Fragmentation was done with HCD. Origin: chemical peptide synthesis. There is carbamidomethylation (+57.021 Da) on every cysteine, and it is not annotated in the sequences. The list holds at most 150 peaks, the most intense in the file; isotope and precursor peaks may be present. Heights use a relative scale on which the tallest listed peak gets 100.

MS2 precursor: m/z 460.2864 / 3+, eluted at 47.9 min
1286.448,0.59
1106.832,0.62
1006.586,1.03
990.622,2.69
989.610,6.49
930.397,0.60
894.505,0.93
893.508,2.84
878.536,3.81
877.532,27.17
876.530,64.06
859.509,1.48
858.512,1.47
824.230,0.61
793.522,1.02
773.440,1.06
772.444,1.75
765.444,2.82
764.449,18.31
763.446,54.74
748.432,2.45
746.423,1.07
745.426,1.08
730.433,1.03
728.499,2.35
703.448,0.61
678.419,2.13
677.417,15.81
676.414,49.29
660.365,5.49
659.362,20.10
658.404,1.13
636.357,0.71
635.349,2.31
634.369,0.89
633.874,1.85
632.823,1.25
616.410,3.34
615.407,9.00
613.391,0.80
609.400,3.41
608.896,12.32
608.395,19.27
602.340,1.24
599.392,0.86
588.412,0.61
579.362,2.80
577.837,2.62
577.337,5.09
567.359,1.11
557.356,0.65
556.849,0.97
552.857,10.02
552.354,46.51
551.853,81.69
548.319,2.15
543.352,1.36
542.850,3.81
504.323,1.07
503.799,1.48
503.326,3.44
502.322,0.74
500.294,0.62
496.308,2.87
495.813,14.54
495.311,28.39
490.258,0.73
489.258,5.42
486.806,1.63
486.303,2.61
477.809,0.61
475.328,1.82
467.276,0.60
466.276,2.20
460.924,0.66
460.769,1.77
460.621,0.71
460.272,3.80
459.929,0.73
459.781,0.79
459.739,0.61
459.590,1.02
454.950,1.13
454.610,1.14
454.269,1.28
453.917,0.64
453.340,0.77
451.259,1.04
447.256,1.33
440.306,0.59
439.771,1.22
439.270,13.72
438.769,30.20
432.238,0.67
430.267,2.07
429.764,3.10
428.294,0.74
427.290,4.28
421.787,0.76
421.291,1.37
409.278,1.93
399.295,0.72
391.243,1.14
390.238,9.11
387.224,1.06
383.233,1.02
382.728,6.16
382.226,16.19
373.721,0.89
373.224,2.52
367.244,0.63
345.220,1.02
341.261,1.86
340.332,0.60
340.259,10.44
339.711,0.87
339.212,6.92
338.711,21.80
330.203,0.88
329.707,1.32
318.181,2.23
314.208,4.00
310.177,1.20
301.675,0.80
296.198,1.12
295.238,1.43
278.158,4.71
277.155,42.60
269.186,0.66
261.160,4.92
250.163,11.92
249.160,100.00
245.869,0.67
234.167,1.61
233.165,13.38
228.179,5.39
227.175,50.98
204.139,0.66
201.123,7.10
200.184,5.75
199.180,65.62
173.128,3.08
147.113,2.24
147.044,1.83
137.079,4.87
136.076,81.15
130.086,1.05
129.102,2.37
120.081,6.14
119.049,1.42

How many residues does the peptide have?
The peptide is 11 residues long.

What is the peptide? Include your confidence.
YLLILSPLRYK, probability 99%

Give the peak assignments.
147.113 [y1]; 310.177 [y2]; 466.276 [y3]; 579.362 [y4]; 676.414 [y5]; 338.711 [y5(2+)]; 763.446 [y6]; 382.226 [y6(2+)]; 876.530 [y7]; 438.769 [y7(2+)]; 989.610 [y8]; 495.311 [y8(2+)]; 551.853 [y9(2+)]; 608.395 [y10(2+)]; 277.155 [b2]; 390.238 [b3]; 503.326 [b4]; 129.102 [y1-H2O]; 130.086 [y1-NH3]; 373.224 [y6-H2O(2+)]; 858.512 [y7-H2O]; 859.509 [y7-NH3]; 429.764 [y7-H2O(2+)]; 486.303 [y8-H2O(2+)]; 542.850 [y9-H2O(2+)]; 599.392 [y10-H2O(2+)]; 249.160 [a2]; 475.328 [a4]; 454.610 [p-NH3(3+)]; 173.128 [int. LS-CO]; 199.180 [int. LL-CO]; 201.123 [int. LS]; 227.175 [int. LL]; 296.198 [int. ILS-H2O]; 314.208 [int. ILS]; 340.259 [int. LLI]; 367.244 [int. PLR]; 427.290 [int. LILS]; 453.340 [int. LLIL]; 136.076 [immonium Y]; 137.079 [immonium Y M+1]; 200.184 [int. LL-CO M+1]; 228.179 [int. LL M+1]; 250.163 [a2 M+1]; 278.158 [b2 M+1]; 339.212 [y5(2+) M+1]; 339.711 [y5(2+) M+2]; 341.261 [int. LLI M+1]; 382.728 [y6(2+) M+1]; 383.233 [y6(2+) M+2]; 391.243 [b3 M+1]; 428.294 [int. LILS M+1]; 430.267 [y7-H2O(2+) M+1]; 439.270 [y7(2+) M+1]; 439.771 [y7(2+) M+2]; 467.276 [y3 M+1]; 486.806 [y8-H2O(2+) M+1]; 495.813 [y8(2+) M+1]; 543.352 [y9-H2O(2+) M+1]; 552.354 [y9(2+) M+1]; 552.857 [y9(2+) M+2]; 608.896 [y10(2+) M+1]; 609.400 [y10(2+) M+2]; 677.417 [y5 M+1]; 678.419 [y5 M+2]; 764.449 [y6 M+1]; 877.532 [y7 M+1]; 878.536 [y7 M+2]; 990.622 [y8 M+1]

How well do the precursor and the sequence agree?
Calculated m/z: 460.2867; error: -0.8 ppm.

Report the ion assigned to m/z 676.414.
The peak at m/z 676.414 is y5: the last 5 residues (PLRYK), charge 1+.

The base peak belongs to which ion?
m/z 249.160 is identified as a2, representing the first 2 residues (YL), charge 1+, minus CO.